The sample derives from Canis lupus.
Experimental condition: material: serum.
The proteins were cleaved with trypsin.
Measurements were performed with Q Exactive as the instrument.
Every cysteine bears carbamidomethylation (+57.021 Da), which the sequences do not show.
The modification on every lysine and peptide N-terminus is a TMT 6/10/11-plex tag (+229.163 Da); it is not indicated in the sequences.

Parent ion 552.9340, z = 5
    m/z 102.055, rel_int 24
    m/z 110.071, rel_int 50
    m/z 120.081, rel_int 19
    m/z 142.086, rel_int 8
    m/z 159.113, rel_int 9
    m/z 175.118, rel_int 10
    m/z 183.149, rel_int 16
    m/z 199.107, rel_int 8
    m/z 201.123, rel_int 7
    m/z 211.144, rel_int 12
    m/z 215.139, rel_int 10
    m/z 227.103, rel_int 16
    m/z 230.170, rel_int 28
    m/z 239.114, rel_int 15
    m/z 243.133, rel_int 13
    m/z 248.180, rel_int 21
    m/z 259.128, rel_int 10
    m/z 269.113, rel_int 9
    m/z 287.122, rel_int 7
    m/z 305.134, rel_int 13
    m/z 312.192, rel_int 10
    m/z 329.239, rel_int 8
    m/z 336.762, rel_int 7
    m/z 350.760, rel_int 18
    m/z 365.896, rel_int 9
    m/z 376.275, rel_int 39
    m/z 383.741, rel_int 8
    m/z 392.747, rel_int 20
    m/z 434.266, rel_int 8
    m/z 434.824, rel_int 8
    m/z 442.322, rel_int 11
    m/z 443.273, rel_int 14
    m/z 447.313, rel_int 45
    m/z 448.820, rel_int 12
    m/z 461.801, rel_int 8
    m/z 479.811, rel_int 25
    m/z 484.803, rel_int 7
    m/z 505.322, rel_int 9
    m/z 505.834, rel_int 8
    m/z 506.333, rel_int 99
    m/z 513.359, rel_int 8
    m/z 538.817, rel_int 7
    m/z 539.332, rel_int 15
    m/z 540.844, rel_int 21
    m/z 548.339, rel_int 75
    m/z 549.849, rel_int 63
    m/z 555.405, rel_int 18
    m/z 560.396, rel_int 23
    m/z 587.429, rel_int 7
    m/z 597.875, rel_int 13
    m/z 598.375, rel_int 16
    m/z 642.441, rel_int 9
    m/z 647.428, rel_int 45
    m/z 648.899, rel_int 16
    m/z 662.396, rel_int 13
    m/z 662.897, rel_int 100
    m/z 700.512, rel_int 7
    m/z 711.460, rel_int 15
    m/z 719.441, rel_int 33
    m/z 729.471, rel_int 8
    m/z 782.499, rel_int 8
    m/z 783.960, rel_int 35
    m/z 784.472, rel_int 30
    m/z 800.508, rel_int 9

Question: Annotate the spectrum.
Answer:
y1	376.275
y2	447.313
y3	560.396
y4	647.428
y5(2+)	392.747
y6(2+)	443.273
y8(2+)	548.339
y8(3+)	365.896
y9(2+)	597.875
y10(2+)	662.396
b1	587.429
b2	700.512
b2(2+)	350.760
b4(2+)	448.820
b5(2+)	506.333
b6(2+)	549.849
b7(2+)	598.375
b8(2+)	662.897
b9(2+)	719.441
b10(2+)	783.960
y5-H2O(2+)	383.741
y6-H2O(2+)	434.266
y8-H2O(2+)	539.332
b6-H2O(2+)	540.844
IP-CO internal	183.149
PE-CO internal	199.107
SI internal	201.123
IP internal	211.144
LT internal	215.139
PE internal	227.103
TH internal	239.114
EL internal	243.133
PLT internal	312.192
imm. E	102.055
imm. H	110.071
tag ion	230.170

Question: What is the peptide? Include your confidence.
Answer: KIPVDSPELEVPLTHSIAK, 99%

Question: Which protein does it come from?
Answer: Thiol proteinase inhibitor (A0A8C0SVC3), residues 270 to 288; it is shared, with other genes numbering 4.

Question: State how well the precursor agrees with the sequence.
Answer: By calculation the m/z is 552.9354, which means an error of -2.5 ppm.

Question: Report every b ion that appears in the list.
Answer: b1, b2, b4, b5, b6, b7, b8, b9 and b10.

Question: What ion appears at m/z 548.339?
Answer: The peak at m/z 548.339 comes from y8(2+), that is, the last 8 residues (PLTHSIAK), charge 2+.